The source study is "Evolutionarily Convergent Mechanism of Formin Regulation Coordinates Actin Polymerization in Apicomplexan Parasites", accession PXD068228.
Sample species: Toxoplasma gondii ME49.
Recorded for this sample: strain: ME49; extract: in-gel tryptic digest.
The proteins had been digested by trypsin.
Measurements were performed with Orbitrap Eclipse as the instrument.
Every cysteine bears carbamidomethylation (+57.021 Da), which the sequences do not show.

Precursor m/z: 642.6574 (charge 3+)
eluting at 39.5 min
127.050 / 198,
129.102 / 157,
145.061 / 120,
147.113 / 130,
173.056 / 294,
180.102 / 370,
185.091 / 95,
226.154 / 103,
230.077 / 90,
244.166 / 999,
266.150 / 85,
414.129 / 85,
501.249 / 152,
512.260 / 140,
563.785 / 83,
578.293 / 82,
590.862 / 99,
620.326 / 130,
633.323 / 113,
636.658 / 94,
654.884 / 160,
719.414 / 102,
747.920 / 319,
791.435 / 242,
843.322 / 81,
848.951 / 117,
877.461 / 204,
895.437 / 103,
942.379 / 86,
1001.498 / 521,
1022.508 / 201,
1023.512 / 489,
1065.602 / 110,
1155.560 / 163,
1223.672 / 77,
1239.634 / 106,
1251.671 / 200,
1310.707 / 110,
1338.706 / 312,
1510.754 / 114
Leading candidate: GDGDSGEQSEGRPVVLVPK
Assignment confidence: 85%
Other possibilities: GDGDSADQSEGRPVVLVPK 15%
Monoisotopic mass: 1924.9490 Da | Organism: Toxoplasma gondii | Measured neutral mass: 1924.950 Da | Order not fixed by the main ion series: G1-D2, S9-V17
Peak identities under the best match:
y1	147.113
y2	244.166
y11(2+)	590.862
y12(2+)	654.884
y13(2+)	719.414
y14(2+)	747.920
y15(2+)	791.435
y16(2+)	848.951
y17(2+)	877.461
b2	173.056
b3	230.077
y1-H2O	129.102
y2-H2O	226.154
b5-H2O	414.129
a2	145.061
p-H2O(3+)	636.658